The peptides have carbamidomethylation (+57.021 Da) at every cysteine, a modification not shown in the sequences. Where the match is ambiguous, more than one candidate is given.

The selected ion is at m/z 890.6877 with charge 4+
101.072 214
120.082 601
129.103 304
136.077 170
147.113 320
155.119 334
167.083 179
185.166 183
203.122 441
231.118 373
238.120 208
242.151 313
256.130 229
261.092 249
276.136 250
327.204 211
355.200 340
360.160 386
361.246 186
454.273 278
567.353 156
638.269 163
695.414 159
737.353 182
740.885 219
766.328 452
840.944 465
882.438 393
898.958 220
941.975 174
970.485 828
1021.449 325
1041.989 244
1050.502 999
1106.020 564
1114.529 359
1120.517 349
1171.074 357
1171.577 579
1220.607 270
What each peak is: y1 +K (147.113), y3 +TI (361.246), y13++ (740.885), y15++ +SL (840.944), y17++ +SD (941.975), y18++ +G (970.485), y19++ +C (1050.502), y20++ +Q (1114.529), y21++ +L (1171.074), y22++ +V (1220.607), b2 +VM (231.118), b3 +E (360.160), b5 +MF (638.269), b6 +Q (766.328), b9 +PSA (1021.449), b10 +V (1120.517), y1-H2O (129.103), y19-NH3++ (1041.989), y20-NH3++ (1106.020), a2 (203.122), int. PSA-H2O (238.120), int. LQ (242.151), int. PSA (256.130), int. ME (261.092), int. FQ (276.136), int. PSAV (355.200), int. PSAVVL (567.353), Imm-Q (101.072), Imm-F (120.082), y21++ isotope (1171.577)
Rank 1: VMEMFQPSAVVLQCGSDSLSGDRLGCFNLTIK 90%
Explained intensity: 83%; Taxon: Homo sapiens; Precursor neutral mass: 3558.722 Da; Order taken from the database: V1-M2, M4-F5, P7-A9, S16-D17, S18-L19, S20-L29, T30-I31

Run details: Sample origin: Homo sapiens. Experimental condition: material: cell line; strain: IOSE397. The protease here was trypsin. Fragmentation technique: HCD.